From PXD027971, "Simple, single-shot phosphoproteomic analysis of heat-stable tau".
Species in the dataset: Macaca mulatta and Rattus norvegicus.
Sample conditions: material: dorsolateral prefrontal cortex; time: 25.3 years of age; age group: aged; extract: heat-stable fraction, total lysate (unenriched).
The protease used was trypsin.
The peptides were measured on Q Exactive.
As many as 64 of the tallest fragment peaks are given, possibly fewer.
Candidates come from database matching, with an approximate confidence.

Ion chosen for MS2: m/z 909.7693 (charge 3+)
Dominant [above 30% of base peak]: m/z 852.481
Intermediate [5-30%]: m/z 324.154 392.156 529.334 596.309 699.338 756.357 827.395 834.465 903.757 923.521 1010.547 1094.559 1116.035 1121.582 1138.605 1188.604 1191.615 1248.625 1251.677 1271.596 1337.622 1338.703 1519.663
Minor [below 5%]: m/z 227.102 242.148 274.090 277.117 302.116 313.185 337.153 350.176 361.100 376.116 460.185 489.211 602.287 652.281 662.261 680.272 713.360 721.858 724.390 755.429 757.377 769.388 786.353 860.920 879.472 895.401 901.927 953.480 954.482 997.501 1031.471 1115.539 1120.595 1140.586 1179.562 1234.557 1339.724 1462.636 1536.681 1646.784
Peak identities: 602.287 = y6, 699.338 = y7 +P, 350.176 = y7 2+, 756.357 = y8 +G, 827.395 = y9 +A, 997.501 = y11 +GL, 1094.559 = y12 +P, 1191.615 = y13 +P, 596.309 = y13 2+, 1248.625 = y14 +G, 1646.784 = y18, 1115.539 = y24 2+, 1179.562 = y26 2+ +GA, 1271.596 = y28 2+ +PS, 1536.681 = b17, 1462.636 = b16-NH3, 1519.663 = b17-NH3, 903.757 = parent-H2O 3+, 242.148 = internal GLA, 302.116 = internal GPM[+15.9949]
Candidate sequences:
  QGPSGASGERGPPGPM[+15.9949]GPPGLAGPPGESGR: 85%
Modified residues: oxidation on M16
Theoretical neutral mass: 2726.2831 Da
Explained intensity: 29%
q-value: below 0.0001
Observed mass: 2726.286 Da
Residues the ladder does not order: Q1-G2, P3-S4, G5-A6, S7-P12, P13-M16, G20-L21, P25-R30